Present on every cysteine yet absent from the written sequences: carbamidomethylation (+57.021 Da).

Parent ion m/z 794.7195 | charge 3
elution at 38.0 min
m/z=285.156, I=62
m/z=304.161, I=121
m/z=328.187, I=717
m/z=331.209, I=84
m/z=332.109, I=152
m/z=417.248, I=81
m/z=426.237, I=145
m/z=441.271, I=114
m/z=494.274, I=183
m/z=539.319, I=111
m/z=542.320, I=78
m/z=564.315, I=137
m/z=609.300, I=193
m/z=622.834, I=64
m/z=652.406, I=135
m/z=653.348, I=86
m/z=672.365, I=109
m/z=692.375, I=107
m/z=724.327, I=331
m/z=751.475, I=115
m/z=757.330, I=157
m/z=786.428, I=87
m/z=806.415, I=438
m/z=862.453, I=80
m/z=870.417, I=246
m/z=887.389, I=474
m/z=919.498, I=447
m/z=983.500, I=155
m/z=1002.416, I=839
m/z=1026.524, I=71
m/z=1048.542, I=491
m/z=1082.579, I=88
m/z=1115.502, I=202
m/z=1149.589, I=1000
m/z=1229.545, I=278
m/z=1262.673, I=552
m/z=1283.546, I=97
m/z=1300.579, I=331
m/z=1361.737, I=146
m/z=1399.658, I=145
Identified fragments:
mz,ion
331.209,y3+ +VGR
494.274,y4+ +Y
609.300,y5+ +D
724.327,y6+ +D
887.389,y7+ +Y
1002.416,y8+ +D
1115.502,y9+ +L
1229.545,y10+ +N
1300.579,y11+ +A
1399.658,y12+ +V
332.109,b3+ +SDE
757.330,b7+
870.417,b8+ +L
983.500,b9+ +L
1082.579,b10+ +V
1283.546,y11-NH3+
285.156,internal VAN
426.237,internal PSLQ
539.319,internal PSLQL
652.406,internal PSLQLL
ID: SDEPSLQLLVANLDYDDYVGR - very high
Chemical formula: C104H160N26O38
Precursor error: -0.8 ppm
Backbone bonds with an ion: 13 of 20
Species: Myxococcus xanthus
Order not shown by the fragments: S1-E3, P4-Q7, V19-R21
Probably mixed in: DIVLTELNQFIER (2+, m/z 795.43): y2+ 304.161, b3+ 328.187, y3+ 417.248, b4+ 441.271, b5+ 542.320, y4+ 564.315, y5+ 692.375, y6+ 806.415, y7+ 919.498, y8+ 1048.542, y9+ 1149.589, y10+ 1262.673, y11+ 1361.737

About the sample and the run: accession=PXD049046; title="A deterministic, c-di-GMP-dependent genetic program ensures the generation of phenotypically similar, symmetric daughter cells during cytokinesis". Taxon: Myxococcus xanthus. Sample conditions: material: cells; treatment: biotin 100 µM and cephalexin 35 µg/ml; time: 4 h; medium: 1% CTT liquid medium; extract: streptavidin enrichment of biotinylated proteins, on-bead tryptic digest. Protease for the digest: trypsin. The peptide ions were fragmented by HCD; the mass spectrometer was Orbitrap Exploris 480.